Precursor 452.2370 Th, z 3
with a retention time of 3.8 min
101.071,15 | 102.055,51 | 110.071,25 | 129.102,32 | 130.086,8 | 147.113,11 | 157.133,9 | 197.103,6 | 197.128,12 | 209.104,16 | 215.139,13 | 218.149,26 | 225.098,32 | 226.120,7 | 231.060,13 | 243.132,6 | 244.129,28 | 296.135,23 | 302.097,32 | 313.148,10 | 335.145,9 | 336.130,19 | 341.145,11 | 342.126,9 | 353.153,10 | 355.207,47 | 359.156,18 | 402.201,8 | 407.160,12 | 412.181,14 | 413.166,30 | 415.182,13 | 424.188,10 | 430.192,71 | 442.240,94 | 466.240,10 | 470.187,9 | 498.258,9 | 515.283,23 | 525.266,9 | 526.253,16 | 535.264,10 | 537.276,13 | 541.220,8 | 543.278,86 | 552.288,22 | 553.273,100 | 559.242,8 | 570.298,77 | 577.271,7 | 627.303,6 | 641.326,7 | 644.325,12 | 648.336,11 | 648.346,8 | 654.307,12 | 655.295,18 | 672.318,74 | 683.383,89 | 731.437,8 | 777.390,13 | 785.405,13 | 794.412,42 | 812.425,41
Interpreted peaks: 101.071: Q immonium; 102.055: E immonium; 110.071: H immonium; 129.102: y1-H2O; 130.086: y1-NH3; 147.113: y1; 197.103: int. SH-CO; 209.104: int. HA; 215.139: int. LE-CO; 218.149: y2; 225.098: int. SH; 226.120: b2-H2O; 231.060: int. DD; 243.132: int. LE; 244.129: b2; 296.135: int. SHA; 302.097: int. DDA; 341.145: b3-H2O; 342.126: b3-NH3; 355.207: y3; 359.156: b3; 402.201: a4; 412.181: b4-H2O; 413.166: b4-NH3; 415.182: int. DDAL; 430.192: b4; 442.240: y4; 466.240: int. LQSH; 515.283: a5; 525.266: b5-H2O; 526.253: b5-NH3; 543.278: b5; 552.288: y5-H2O; 553.273: y5-NH3; 570.298: y5; 644.325: a6; 654.307: b6-H2O; 655.295: b6-NH3; 672.318: b6; 683.383: y6; 785.405: b7; 794.412: y7-H2O; 812.425: y7
Potential peptides: {"KDDALELQSHAK": "confident"}
Modifications: none | Chemical formula: C57H95N17O21 | Calculated monoisotopic mass: 1353.6888 Da | Intensity explained: 86% | Bond coverage: 10 of 11 | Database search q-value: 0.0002 | Residues the ladder does not order: K1-D2

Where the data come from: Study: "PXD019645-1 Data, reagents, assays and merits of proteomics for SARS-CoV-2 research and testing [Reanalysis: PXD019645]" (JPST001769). Proteins were cut into peptides with trypsin. MS/MS acquired on Orbitrap Fusion Lumos.